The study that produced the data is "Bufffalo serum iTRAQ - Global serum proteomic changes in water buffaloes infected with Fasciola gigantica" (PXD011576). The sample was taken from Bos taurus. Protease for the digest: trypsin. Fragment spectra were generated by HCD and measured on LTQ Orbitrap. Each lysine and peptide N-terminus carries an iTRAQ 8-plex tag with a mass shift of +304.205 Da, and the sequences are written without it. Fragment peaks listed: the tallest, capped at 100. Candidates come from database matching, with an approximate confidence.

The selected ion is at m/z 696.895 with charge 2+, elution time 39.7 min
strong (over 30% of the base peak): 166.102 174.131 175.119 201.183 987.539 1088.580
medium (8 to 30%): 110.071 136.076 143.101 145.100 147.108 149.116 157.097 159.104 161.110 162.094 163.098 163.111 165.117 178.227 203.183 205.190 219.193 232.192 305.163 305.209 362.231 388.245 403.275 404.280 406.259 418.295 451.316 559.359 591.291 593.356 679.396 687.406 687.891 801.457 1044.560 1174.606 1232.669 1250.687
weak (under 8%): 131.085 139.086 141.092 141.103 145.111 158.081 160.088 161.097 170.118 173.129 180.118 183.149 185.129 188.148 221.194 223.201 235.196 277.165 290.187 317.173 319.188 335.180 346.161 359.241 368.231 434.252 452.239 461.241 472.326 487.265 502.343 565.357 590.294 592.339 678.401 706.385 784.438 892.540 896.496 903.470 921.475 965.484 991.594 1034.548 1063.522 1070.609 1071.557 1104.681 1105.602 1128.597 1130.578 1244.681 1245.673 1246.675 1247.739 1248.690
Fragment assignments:
ion	m/z
y1	175.119
y3	359.241
y4	472.326
y5	559.359
y6	687.406
y7	801.457
y8	987.539
b1	406.259
b2	592.339
b3	706.385
b5	921.475
b6	1034.548
b7	1105.602
y7-NH3	784.438
b5-H2O	903.470
b7-NH3	1088.580
a3	678.401
p-H2O(2+)	687.891
Ranking:
1. TWNQSIALR	99%
Chemical formula: C55[13C]7H101N18[15N]O17
Theoretical neutral mass: 1391.7828 Da
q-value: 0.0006
Stretches of unproven order: none